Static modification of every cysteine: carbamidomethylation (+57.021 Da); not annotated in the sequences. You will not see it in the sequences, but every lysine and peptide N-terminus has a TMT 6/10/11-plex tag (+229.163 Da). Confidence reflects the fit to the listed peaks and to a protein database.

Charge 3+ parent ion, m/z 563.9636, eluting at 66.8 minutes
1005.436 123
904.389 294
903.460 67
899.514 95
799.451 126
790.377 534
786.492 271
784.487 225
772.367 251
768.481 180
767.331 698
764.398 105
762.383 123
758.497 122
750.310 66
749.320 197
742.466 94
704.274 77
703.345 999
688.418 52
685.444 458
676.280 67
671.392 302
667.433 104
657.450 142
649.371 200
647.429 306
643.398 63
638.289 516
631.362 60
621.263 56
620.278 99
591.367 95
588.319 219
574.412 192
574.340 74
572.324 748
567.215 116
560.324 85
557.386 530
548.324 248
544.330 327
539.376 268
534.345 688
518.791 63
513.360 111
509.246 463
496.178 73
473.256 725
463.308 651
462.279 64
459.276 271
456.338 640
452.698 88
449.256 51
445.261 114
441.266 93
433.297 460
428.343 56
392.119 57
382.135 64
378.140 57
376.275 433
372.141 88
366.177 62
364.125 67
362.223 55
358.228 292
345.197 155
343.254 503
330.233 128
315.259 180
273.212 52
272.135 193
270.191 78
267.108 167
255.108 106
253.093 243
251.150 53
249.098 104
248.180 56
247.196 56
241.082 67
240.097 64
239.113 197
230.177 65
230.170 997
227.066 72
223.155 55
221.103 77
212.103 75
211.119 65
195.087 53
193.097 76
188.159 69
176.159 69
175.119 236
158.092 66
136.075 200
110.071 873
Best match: LLTQTHEEGYNR (very strong, 99%)
Modifications: only the fixed ones; Molecular formula: C70[13C]4H117N20[15N]O24; Error: +0.3 ppm; Matched intensity: 41%; Bonds covered: 9 of 11; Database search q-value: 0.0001; Stretches of unproven order: G9-N11
Labelled peaks: 230.170 (intact tag); 110.071 (imm. H); 767.331 (y6); 456.338 (b2); 557.386 (b3); 638.289 (y5); 343.254 (b1); 509.246 (y4); 685.444 (b4); 904.389 (y7); 786.492 (b5); 539.376 (b3-H2O); 175.119 (y1); 136.075 (imm. Y); 749.320 (y6-H2O); 272.135 (y2-NH3); 315.259 (a1); 768.481 (b5-H2O); 657.450 (a4); 1005.436 (y8); 758.497 (a5); 667.433 (b4-H2O); 620.278 (y5-H2O); 452.698 (y7 2+); 750.310 (y6-NH3); 158.092 (y1-NH3); 462.279 (b6 2+); 621.263 (y5-NH3); 428.343 (a2)
Another precursor seems to contribute: QTEDSLANEHDHLASK (4+, m/z 564.04): 376.275 (y1); 459.276 (b2); 463.308 (y2); 534.345 (y3); 588.319 (b3); 647.429 (y4); 703.345 (b4); 784.487 (y5); 790.377 (b5); 899.514 (y6); 903.460 (b6)

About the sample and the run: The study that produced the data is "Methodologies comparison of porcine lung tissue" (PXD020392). The sample was sourced from Sus scrofa domesticus. Recorded for this sample: material: lung tissue; tmt mix: control and hydrogen sulfide inhalation lung samples; fraction: fraction 4. Cleaved with trypsin. For these measurements the instrument was Orbitrap Fusion Lumos and fragmentation was done by HCD.